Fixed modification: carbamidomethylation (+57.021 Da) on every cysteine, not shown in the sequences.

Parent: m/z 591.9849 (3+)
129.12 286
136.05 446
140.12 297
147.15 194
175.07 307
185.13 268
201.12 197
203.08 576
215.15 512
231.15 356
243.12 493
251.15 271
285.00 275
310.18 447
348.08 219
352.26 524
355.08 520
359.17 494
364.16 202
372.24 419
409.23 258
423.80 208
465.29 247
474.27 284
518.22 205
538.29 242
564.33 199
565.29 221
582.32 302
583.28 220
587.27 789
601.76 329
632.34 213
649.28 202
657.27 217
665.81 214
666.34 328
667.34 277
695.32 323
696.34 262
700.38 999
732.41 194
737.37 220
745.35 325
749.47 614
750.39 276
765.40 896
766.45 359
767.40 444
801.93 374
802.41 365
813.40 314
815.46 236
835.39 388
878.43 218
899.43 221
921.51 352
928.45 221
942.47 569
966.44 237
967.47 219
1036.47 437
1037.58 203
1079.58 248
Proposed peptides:
1) TETIHLLAQTQEVYK: 99%
PTMs: none
Monoisotopic mass: 1772.9309 Da
Share of listed intensity explained: 25%
Backbone bonds with an ion: 11 of 14
Protein match: Endonuclease MutS2 (mutS2, Q10ZB7)
Position in protein: 42-56
Precursor neutral mass: 1772.933 Da
Explained peaks:
129.12 286 y1-18
136.05 446 imm. Y
140.12 297 n/a
147.15 194 y1
175.07 307 n/a
185.13 268 n/a
201.12 197 n/a
203.08 576 a2
215.15 512 n/a
231.15 356 b2
243.12 493 n/a
251.15 271 n/a
285.00 275 n/a
310.18 447 y2
348.08 219 n/a
352.26 524 n/a
355.08 520 n/a
359.17 494 n/a
364.16 202 n/a
372.24 419 n/a
409.23 258 y3
423.80 208 n/a
465.29 247 n/a
474.27 284 n/a
518.22 205 n/a
538.29 242 y4
564.33 199 b5-18
565.29 221 n/a
582.32 302 b5
583.28 220 n/a
587.27 789 n/a
601.76 329 n/a
632.34 213 n/a
649.28 202 y5-17
657.27 217 n/a
665.81 214 y11(2+)
666.34 328 y5
667.34 277 n/a
695.32 323 b6
696.34 262 n/a
700.38 999 n/a
732.41 194 n/a
737.37 220 n/a
745.35 325 n/a
749.47 614 n/a
750.39 276 n/a
765.40 896 n/a
766.45 359 n/a
767.40 444 y6
801.93 374 n/a
802.41 365 n/a
813.40 314 n/a
815.46 236 n/a
835.39 388 n/a
878.43 218 y7-17
899.43 221 n/a
921.51 352 n/a
928.45 221 n/a
942.47 569 n/a
966.44 237 y8
967.47 219 n/a
1036.47 437 n/a
1037.58 203 n/a
1079.58 248 y9

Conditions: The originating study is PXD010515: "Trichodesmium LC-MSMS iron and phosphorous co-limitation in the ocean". The sample originates from Trichodesmium erythraeum IMS101. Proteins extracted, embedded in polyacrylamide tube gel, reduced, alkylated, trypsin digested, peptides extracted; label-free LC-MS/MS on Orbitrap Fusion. The sample: strain: IMS101. Digestion enzyme: trypsin. Acquired on Orbitrap Fusion. MS2 resolution: low (0.5 m/z tolerance).